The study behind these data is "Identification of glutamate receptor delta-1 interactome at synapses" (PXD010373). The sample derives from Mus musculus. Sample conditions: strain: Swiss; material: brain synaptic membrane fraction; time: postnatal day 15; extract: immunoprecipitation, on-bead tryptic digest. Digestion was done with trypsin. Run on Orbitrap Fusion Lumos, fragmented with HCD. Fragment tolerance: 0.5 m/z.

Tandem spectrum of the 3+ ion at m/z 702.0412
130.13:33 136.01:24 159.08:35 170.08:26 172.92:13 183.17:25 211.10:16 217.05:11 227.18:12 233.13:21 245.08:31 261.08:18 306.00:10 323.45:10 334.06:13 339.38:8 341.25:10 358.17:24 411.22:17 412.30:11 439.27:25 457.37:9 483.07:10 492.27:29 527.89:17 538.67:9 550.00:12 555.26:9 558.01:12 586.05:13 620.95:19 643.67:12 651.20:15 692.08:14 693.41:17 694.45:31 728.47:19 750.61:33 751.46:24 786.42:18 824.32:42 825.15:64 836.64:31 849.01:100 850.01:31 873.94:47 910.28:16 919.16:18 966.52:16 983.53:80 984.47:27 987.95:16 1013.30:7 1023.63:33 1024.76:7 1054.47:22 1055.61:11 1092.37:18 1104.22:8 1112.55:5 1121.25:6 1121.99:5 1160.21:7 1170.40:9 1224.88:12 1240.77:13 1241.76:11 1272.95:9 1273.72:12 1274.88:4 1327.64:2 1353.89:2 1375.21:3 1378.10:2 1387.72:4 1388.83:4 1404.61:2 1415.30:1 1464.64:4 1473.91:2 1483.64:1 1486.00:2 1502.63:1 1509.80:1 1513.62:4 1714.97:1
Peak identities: 983.53 (y(9)), 492.27 (y(9)^2), 1054.47 (y(10) +A), 527.89 (y(10)^2), 1240.77 (y(11) +W), 1387.72 (y(12) +F), 694.45 (y(12)^2), 750.61 (y(13)^2 +I), 824.32 (y(14)^2 +F), 550.00 (y(14)^3), 873.94 (y(15)^2 +V), 987.95 (y(17)^2 +DL), 245.08 (b(2) +ED), 358.17 (b(3) +L), 130.13 (y(1)-17), 555.26 (y(5)-17), 966.52 (y(9)-17), 227.18 (b(2)-18), 439.27 (b(4)-18), 217.05 (a(2) or y(2)-17), 620.95 (y(11)^2 or y(16)^3), 159.08 (imm W), 984.47 (y(9) iso1), 1055.61 (y(10) iso1), 1241.76 (y(11) iso1), 1388.83 (y(12) iso1)
Proposed sequence: EDLVFIFWAPENAPLKSK (99%)
Formula: C101H150N22O27; Calculated monoisotopic mass: 2103.1041 Da; Mass error: -1.1 ppm; Bond coverage: 9 of 17; Protein match: Cofilin-1 (Cfl1, P18760); Location: 97-114; Taxon: Mus musculus; Order not fixed by the main ion series: P10-K18